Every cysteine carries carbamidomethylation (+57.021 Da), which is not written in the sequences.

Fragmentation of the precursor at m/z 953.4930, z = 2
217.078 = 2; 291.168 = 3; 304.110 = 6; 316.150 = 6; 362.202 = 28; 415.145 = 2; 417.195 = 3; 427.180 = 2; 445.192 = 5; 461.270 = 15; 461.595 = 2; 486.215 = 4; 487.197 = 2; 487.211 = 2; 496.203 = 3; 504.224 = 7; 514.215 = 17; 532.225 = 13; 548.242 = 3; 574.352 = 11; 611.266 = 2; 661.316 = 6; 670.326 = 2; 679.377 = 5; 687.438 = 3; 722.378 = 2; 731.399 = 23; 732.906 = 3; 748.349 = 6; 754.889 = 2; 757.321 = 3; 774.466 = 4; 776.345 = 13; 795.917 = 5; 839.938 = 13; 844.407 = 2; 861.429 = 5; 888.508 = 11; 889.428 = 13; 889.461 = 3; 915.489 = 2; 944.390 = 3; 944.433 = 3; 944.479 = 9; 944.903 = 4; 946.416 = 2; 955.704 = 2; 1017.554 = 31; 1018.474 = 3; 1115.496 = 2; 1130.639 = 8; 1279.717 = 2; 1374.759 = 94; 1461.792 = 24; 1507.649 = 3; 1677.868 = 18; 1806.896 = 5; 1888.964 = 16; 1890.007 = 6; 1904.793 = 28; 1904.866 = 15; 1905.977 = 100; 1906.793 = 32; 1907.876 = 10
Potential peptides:
1. VESESPFIENSLLVASGK	0.99
Mass error: -0.9 ppm; Share of listed intensity explained: 72%; Cleavages seen: 14 of 17; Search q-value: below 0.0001; Measured neutral mass: 1904.971 Da; Stretches of unproven order: P6-F7, S16-K18
Peak identities:
1905.977  precursor
1374.759  y13
1017.554  y10
362.202  y4
1461.792  y14
731.399  y14 2+
1677.868  y16
514.215  b5-H2O
461.270  y5
532.225  b5
889.428  b8
776.345  b7
574.352  y6
888.508  y9
944.479  precursor-H2O 2+
1130.639  y11
304.110  int SES
748.349  a7
316.150  b3
1806.896  y17
445.192  b4
861.429  a8
795.917  y15 2+
679.377  y13-NH3 2+
774.466  y8
1018.474  b9
417.195  a4
687.438  y7
291.168  y3
1115.496  b10-NH3
611.266  b6-H2O
427.180  b4-H2O

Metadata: Digestion protease: trypsin. MS/MS acquired on timsTOF Pro.